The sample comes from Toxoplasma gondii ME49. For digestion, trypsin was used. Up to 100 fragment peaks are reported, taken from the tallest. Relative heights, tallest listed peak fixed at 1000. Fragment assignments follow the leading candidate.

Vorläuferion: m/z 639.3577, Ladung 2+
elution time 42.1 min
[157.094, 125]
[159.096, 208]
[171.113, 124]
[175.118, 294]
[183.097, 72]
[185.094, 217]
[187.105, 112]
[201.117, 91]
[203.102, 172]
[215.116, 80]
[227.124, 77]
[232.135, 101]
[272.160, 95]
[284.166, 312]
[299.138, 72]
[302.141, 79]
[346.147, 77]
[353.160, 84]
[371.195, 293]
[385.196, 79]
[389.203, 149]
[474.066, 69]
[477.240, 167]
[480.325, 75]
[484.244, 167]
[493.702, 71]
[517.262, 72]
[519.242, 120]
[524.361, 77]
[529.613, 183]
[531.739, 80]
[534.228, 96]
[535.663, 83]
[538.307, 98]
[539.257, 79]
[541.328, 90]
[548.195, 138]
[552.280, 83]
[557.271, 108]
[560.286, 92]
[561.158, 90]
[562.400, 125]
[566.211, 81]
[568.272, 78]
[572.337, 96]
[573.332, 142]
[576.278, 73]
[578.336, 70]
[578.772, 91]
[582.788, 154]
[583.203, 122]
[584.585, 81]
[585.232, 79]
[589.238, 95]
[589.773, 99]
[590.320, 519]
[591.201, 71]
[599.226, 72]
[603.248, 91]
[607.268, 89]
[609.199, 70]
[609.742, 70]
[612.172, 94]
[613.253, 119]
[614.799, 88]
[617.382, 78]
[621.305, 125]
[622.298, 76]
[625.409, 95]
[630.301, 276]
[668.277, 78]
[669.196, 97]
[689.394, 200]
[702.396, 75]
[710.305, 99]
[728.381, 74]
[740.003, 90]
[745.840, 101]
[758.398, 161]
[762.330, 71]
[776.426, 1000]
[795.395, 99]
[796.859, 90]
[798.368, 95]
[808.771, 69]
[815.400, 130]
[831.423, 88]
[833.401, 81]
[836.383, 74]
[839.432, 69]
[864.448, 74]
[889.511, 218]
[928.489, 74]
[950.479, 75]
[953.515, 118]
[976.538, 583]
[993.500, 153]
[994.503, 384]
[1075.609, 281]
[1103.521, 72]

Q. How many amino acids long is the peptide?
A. 12 residues long.

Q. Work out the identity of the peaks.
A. 175.118: y1+, 185.094: b2-H2O+, 203.102: b2+, 371.195: b4-H2O+, 389.203: b4+, 477.240: y4+, 538.307: y10++, 590.320: y5+, 689.394: y6+, 776.426: y7+, 889.511: y8+, 976.538: y9+, 1075.609: y10+

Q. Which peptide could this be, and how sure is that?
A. TTVSISVLSSQR - 0.99

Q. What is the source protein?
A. Malic enzyme (TGME49_286440, A0A125YY60), residues 337 to 348.

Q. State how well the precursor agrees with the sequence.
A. The calculated m/z equals 639.3566; accordingly, the error equals +1.7 ppm.

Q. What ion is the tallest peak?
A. That's y7+ at m/z 776.426, in other words the last 7 residues (SVLSSQR), charge 1+.